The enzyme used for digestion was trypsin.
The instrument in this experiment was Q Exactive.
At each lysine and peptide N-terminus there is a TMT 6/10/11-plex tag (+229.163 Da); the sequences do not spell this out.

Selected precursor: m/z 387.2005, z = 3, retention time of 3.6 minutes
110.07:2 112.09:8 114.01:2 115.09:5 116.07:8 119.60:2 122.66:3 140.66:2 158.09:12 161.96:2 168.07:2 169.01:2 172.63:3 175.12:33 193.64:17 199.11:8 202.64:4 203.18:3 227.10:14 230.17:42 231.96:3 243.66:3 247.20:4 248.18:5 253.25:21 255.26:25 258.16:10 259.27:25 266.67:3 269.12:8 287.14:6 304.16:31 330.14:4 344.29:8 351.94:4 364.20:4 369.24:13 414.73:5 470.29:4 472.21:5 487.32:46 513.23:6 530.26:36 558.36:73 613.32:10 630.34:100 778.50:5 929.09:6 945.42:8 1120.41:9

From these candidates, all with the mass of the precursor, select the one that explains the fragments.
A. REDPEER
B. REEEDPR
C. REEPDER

The answer is REDPEER, option A. Per candidate, the matched b and y ions number 7 for A, 3 for B and 4 for C.

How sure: 0.99
Fragment ions:
175.12,y1
304.16,y2
530.26,y4
193.64,b1 2+
258.16,b2 2+
630.34,b3
364.20,b4 2+
158.09,y1-NH3
287.14,y2-NH3
513.23,y4-NH3
613.32,b3-NH3
487.32,a2
199.11,int(PE-CO)
227.10,int(PE)
112.09,imm R-NH3
230.17,cleaved tag